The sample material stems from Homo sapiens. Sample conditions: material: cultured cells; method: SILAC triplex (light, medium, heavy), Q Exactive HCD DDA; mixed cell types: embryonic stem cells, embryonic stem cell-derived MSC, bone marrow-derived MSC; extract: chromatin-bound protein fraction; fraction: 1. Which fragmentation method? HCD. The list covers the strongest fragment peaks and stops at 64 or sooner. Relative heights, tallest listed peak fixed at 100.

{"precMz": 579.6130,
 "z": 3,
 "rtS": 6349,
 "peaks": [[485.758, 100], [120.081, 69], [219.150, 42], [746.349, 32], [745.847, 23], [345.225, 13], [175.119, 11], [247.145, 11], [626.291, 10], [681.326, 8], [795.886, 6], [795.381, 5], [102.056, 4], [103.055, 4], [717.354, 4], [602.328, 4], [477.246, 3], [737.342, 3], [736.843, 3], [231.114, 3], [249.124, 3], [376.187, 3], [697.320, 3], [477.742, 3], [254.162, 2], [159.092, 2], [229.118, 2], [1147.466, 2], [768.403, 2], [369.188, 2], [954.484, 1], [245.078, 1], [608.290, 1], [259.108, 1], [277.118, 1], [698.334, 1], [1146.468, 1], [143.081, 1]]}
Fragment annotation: 175.12 y1 +R, 345.23 y3 +AV, 602.33 y6 +AAD, 717.35 y7 +D, 485.76 y9²⁺ +PR, 681.33 y12²⁺ +FED, 745.85 y13²⁺ +E, 795.38 y14²⁺ +V, 247.15 b2 +FV, 376.19 b3 +E, 477.25 y9-NH3²⁺, 736.84 y13-H2O²⁺, 737.34 y13-NH3²⁺, 219.15 a2, 143.08 internal AA, 229.12 internal VE, 245.08 internal ED, 249.12 internal EF-CO, 254.16 internal PR, 259.11 internal EF-H2O, 277.12 internal EF, 369.19 internal DPR, 626.29 internal PRDAAD, 102.06 E immonium, 120.08 F immonium, 746.35 y13²⁺ M+1, 795.89 y14²⁺ M+1
Call: FVEFEDPRDAADAVR 99%
Mods: none | Elemental formula: C76H113N21O26 | Calculated monoisotopic mass: 1735.8166 Da | Backbone bonds with an ion: 8 of 14 | Protein: Serine/arginine-rich splicing factor 3 (SRSF3, P84103) | Residues: 50-64 | Organism: Homo sapiens | Precursor neutral mass: 1735.817 Da